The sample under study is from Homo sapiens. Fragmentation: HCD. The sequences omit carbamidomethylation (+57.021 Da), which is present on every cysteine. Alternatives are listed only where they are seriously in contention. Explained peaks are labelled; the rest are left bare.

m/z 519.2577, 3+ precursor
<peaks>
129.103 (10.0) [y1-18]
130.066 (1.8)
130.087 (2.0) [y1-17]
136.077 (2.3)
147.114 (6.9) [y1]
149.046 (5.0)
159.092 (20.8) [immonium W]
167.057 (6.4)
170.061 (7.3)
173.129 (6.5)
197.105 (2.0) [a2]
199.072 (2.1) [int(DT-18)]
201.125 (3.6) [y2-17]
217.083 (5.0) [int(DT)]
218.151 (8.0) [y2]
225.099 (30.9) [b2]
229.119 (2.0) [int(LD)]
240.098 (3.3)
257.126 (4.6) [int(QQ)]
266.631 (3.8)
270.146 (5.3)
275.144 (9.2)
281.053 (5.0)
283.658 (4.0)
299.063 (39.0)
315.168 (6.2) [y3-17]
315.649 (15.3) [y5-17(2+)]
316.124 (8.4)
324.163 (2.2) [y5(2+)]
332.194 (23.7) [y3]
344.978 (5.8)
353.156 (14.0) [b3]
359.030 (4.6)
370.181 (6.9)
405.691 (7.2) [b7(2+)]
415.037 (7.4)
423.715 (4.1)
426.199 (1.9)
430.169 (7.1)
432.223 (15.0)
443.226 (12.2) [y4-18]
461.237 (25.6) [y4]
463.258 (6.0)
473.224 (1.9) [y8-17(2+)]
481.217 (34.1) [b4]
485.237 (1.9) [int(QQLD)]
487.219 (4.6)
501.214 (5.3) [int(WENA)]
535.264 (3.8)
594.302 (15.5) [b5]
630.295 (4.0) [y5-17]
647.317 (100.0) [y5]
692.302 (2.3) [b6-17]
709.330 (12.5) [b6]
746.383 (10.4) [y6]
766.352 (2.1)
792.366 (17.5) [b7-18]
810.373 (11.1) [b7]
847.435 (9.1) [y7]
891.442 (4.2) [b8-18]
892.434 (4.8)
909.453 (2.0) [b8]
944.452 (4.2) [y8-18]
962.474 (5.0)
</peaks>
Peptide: SHQQLDTVWENAK
P(correct): 0.99
Monoisotopic mass: 1554.7427 Da
Share of listed intensity explained: 70%
Protein: Ecto-ADP-ribosyltransferase 3 (ART3, Q13508)
Species: Homo sapiens
Observed mass: 1554.751 Da